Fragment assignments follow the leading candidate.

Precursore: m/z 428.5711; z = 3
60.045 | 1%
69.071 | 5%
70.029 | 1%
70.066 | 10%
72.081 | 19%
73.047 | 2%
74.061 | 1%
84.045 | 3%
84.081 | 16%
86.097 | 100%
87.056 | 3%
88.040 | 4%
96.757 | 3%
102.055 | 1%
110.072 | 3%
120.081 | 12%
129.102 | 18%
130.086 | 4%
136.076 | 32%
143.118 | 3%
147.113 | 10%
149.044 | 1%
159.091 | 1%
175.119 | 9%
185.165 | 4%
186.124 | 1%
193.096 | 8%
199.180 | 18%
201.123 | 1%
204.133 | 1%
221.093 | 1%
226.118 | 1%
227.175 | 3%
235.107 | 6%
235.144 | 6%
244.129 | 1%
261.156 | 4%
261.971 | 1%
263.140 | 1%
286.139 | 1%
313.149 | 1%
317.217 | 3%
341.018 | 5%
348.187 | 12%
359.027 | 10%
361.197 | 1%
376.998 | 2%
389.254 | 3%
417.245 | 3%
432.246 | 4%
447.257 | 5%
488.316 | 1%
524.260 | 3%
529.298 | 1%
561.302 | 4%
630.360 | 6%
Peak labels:
86.10,imm L/I
136.08,imm Y
72.08,imm V
129.10,y1-18
84.08,imm K-17
120.08,imm F
348.19,y3
147.11,y1
235.14,int(YV-28)
447.26,y4
130.09,y1-17
561.30,b5
88.04,imm D
261.16,y2
87.06,imm N
389.25,b3
186.12,b3-18^2
244.13,y2-17
60.05,imm S
263.14,int(YV)
286.14,int(LDG)
74.06,y1^2
Proposed peptide: KFLDGIYVSNK
Probability correct: 99%
Modified residues: none
Intensity explained: 67%
Backbone bonds with an ion: 6 of 10
Protein: Large ribosomal subunit protein uL6 (TRIADDRAFT_63412, B3S9U4)

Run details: The analysed material came from Trichoplax sp. H2. Sample conditions: material: whole animals. Protease used: trypsin. Spectra from Q Exactive, fragmentation method HCD.